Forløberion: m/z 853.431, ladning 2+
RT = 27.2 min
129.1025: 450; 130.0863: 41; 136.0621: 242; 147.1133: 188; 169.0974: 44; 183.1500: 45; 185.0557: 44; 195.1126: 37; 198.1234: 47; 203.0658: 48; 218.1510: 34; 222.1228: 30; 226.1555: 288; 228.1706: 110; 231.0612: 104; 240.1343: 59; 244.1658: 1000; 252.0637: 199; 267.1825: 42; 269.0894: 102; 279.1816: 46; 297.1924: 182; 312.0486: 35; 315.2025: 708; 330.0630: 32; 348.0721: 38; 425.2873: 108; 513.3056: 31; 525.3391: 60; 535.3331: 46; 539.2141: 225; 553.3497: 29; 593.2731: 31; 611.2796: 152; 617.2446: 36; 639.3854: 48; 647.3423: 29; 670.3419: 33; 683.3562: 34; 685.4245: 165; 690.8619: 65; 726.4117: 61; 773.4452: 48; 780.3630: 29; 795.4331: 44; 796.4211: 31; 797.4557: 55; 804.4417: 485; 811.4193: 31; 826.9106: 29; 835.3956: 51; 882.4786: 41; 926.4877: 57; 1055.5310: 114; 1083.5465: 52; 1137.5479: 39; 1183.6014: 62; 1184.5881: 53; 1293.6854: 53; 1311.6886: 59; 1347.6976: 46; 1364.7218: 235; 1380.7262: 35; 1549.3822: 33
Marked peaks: y1-H2O = 129.1025 | y1-NH3 = 130.0863 | y1 = 147.1133 | internal AP = 169.0974 | y2-H2O = 226.1555 | b2 = 228.1706 | y2 = 244.1658 | b3-H3PO4 = 297.1924 | y3 = 315.2025 | b4-H3PO4 = 425.2873 | y5 = 525.3391 | b5-H3PO4 = 553.3497 | y7 = 639.3854 | b13-H3PO4++ = 647.3423 | y14-H3PO4++ = 690.8619 | y8 = 726.4117 | b6 = 780.3630 | y9 = 797.4557 | precursor-H3PO4++ = 804.4417 | b7-H3PO4 = 811.4193 | b8-H3PO4 = 882.4786 | y10 = 926.4877 | y11 = 1055.5310 | b11-H3PO4 = 1083.5465 | y12 = 1183.6014 | b13-H3PO4 = 1293.6854 | y13 = 1311.6886 | b14-H3PO4 = 1364.7218 | y14-H3PO4 = 1380.7262
Top candidate: KVS[Phospho]KQEEASGGPLAPK
How sure: very high
PTMs: phosphorylation on S3
Elemental formula: C70H121N20O27P
Calculated monoisotopic mass: 1704.8448 Da
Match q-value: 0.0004

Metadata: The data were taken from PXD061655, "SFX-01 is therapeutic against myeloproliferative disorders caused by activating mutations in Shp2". Sample source (organism): Mus musculus. The proteins were cleaved with trypsin. MS used: Q Exactive.